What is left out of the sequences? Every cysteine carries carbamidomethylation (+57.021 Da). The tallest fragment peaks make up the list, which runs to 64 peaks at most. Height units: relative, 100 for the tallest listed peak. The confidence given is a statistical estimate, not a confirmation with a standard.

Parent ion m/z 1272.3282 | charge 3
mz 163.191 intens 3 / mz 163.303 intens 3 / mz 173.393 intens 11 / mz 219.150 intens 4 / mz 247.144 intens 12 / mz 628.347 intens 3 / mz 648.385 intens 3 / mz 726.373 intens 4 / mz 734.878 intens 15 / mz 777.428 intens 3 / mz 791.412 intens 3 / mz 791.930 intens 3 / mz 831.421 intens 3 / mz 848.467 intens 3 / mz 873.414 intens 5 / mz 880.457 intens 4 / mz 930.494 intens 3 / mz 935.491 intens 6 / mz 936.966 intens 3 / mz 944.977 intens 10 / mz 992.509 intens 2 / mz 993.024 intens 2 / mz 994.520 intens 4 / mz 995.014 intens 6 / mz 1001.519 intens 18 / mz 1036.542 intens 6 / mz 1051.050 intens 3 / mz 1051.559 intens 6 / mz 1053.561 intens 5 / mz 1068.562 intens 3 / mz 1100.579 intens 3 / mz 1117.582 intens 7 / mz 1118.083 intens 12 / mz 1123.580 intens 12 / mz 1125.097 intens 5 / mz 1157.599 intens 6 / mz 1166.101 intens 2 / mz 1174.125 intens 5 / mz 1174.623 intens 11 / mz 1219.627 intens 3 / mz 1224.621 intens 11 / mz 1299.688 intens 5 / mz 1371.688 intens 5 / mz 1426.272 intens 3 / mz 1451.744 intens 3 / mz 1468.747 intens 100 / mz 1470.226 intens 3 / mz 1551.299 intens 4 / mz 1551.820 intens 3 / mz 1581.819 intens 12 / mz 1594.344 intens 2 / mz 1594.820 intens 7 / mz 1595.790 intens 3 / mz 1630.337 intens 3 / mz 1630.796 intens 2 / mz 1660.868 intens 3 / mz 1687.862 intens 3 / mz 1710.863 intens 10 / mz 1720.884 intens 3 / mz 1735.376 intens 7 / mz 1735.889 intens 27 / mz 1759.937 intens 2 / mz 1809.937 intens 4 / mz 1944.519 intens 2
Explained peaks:
| m/z | ion |
|---|---|
| 648.385 | y5 |
| 777.428 | y6 |
| 848.467 | y7 |
| 935.491 | y8 |
| 1036.542 | y9 |
| 1123.580 | y10 |
| 1224.621 | y11 |
| 1371.688 | y12 |
| 1468.747 | y13 |
| 734.878 | y13++ |
| 1581.819 | y14 |
| 791.412 | y14++ |
| 1710.863 | y15 |
| 1809.937 | y16 |
| 1594.344 | y29++ |
| 1735.376 | y32++ |
| 247.144 | b2 |
| 628.347 | b6 |
| 1117.582 | b21++ |
| 1174.125 | b22++ |
| 831.421 | y7-NH3 |
| 1451.744 | y13-NH3 |
| 726.373 | y13-NH3++ |
| 994.520 | b19-H2O++ |
| 995.014 | b19-NH3++ |
| 219.150 | a2 |
| 1118.083 | b21++ isotope |
| 1174.623 | b22++ isotope |
| 1735.889 | y32++ isotope |
Best candidate: VFVPNASYSGPVKPSLSQFVELPFTSTSAEFNVLR (90%)
Formula: C177H268N42O52
Protein match: Periplasmic oligopeptide-binding protein (oppA, A0A0D8FXN5)
Protein's organism: Ferrimicrobium acidiphilum
Measured neutral mass: 3813.963 Da
Order not shown by the fragments: V1-F2, P4-A6, S7-F19, F31-R35

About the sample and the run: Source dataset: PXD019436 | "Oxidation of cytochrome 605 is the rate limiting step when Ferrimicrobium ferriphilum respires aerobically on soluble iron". Sampled organism(s): Ferrimicrobium acidiphilum DSM 19497. The sample: run type: fraction series; strain: DSM 19497; material: cells; fraction: basic reverse phase fraction 06. Digestion protease: trypsin. Acquired on Orbitrap Fusion with HCD.